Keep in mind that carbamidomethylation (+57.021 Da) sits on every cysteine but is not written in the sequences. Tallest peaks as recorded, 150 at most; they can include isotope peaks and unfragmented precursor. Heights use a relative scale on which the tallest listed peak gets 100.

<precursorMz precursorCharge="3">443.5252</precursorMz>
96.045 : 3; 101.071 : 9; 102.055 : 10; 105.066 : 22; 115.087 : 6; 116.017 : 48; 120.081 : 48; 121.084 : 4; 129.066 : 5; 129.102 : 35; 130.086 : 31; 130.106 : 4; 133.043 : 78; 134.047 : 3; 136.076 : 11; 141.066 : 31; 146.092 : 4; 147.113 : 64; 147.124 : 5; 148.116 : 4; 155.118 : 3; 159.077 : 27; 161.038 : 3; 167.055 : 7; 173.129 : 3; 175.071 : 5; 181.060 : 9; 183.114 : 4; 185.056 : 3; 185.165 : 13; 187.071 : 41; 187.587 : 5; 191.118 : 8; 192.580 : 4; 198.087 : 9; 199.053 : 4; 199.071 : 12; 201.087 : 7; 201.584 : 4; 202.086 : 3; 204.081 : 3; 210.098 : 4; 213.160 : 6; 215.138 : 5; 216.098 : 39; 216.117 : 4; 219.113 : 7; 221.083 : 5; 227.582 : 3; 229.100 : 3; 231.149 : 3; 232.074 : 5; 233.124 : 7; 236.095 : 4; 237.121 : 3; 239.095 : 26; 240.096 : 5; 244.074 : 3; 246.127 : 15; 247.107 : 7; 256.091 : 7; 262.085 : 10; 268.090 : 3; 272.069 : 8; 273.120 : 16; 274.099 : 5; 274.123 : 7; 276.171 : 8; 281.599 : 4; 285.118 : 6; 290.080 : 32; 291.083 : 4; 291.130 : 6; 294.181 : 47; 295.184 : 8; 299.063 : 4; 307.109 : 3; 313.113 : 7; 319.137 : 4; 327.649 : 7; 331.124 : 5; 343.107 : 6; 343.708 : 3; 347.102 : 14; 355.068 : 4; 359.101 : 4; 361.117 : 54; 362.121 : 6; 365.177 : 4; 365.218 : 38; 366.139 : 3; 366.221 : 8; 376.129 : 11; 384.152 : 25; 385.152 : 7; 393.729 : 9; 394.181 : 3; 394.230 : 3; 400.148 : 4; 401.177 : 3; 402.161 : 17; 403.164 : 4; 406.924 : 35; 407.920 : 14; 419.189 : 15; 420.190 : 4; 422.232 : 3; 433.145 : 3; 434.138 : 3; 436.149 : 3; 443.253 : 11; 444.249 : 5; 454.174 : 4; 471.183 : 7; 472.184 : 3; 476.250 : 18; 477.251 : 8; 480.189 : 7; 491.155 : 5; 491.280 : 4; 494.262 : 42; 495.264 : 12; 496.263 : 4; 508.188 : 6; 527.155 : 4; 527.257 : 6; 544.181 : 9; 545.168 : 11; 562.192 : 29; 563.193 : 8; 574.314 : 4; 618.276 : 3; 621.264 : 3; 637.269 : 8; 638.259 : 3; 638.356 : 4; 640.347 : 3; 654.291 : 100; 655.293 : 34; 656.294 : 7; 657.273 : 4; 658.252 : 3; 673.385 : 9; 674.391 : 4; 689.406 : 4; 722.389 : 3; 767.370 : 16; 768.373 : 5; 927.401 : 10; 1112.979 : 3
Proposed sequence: ADSQCLCEAFK (prob. 99%)
Error: +0.1 ppm | Intensity explained: 66% | Neutral mass: 1327.554 Da | Order not fixed by the main ion series: A1-D2, S3-Q4
Peak annotations: 147.113 (y1), 294.181 (y2), 365.218 (y3), 183.114 (y3(2+)), 494.262 (y4), 654.291 (y5), 327.649 (y5(2+)), 767.370 (y6), 927.401 (y7), 187.071 (b2), 402.161 (b4), 562.192 (b5), 129.102 (y1-H2O), 130.086 (y1-NH3), 276.171 (y2-H2O), 476.250 (y4-H2O), 637.269 (y5-NH3), 319.137 (y5-NH3(2+)), 256.091 (b3-H2O), 384.152 (b4-H2O), 544.181 (b5-H2O), 545.168 (b5-NH3), 658.252 (b6-NH3), 159.077 (a2), 191.118 (internal AF-CO), 198.087 (internal SQ-H2O), 201.087 (internal EA), 216.098 (internal SQ), 219.113 (internal AF), 246.127 (internal CL-CO), 262.085 (internal CE-CO), 272.069 (internal CE-H2O), 274.123 (internal CL), 290.080 (internal CE), 313.113 (internal DSQ-H2O), 331.124 (internal DSQ), 343.107 (internal CEA-H2O), 361.117 (internal CEA), 376.129 (internal SQC), 385.152 (internal LCE-H2O), 403.164 (internal LCE), 491.155 (internal DSQC), 508.188 (internal CEAF), 563.193 (internal CLCE), 101.071 (immonium Q), 102.055 (immonium E), 120.081 (immonium F), 133.043 (immonium C(cam)), 121.084 (immonium F M+1), 130.106 (y1-H2O M+1), 134.047 (immonium C(cam) M+1), 148.116 (y1 M+1), 291.083 (internal CE M+1), 295.184 (y2 M+1), 362.121 (internal CEA M+1), 366.221 (y3 M+1), 477.251 (y4-H2O M+1), 495.264 (y4 M+1), 496.263 (y4 M+2), 655.293 (y5 M+1), 656.294 (y5 M+2), 768.373 (y6 M+1)

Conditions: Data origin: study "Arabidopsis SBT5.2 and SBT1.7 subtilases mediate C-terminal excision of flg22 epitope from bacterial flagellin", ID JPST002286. Experimental condition: organism: Arabidopsis thaliana; strain: Columbia; material: native 2D gel piece of submerged culture medium; genotype: wild type; medium: B5 liquid medium with 1% sucrose; extract: in-gel Lys-C/trypsin digest. The sample was digested using trypsin. The mass spectrometer used was Q Exactive, with HCD as the fragmentation method.